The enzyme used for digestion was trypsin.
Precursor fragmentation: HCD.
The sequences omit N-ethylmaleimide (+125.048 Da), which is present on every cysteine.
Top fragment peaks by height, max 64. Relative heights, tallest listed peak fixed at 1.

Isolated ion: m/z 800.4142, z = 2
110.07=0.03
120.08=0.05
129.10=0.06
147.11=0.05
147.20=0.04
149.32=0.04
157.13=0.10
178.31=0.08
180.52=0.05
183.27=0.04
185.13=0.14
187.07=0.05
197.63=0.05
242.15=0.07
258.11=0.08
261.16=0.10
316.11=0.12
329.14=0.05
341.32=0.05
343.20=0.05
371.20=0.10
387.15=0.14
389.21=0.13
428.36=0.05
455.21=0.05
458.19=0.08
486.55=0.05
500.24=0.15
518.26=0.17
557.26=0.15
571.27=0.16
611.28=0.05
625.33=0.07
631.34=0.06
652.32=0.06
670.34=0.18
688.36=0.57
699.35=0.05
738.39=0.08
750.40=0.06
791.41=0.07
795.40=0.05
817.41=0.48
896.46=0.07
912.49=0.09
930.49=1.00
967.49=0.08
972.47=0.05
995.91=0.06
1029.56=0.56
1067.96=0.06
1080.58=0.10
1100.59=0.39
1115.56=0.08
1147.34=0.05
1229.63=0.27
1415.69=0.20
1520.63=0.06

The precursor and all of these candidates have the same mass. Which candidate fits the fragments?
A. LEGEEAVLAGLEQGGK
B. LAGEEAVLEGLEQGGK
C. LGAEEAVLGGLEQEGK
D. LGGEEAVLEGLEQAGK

Option B: LAGEEAVLEGLEQGGK.

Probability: 99%
Matched peaks:
  129.10 y1-H2O+
  147.11 y1+
  157.13 a2+
  185.13 b2+
  187.07 GE internal
  242.15 b3+
  258.11 EQ internal
  261.16 y3+
  316.11 GEE internal
  343.20 a4+
  371.20 b4+
  387.15 AGEE internal
  389.21 y4+
  500.24 b5+
  518.26 y5+
  571.27 b6+
  631.34 y6+
  652.32 b7-H2O+
  670.34 b7+
  688.36 y7+
  699.35 y14-H2O++
  791.41 precursor-H2O++
  817.41 y8+
  930.49 y9+
  1029.56 y10+
  1100.59 y11+
  1229.63 y12+
  1415.69 y14+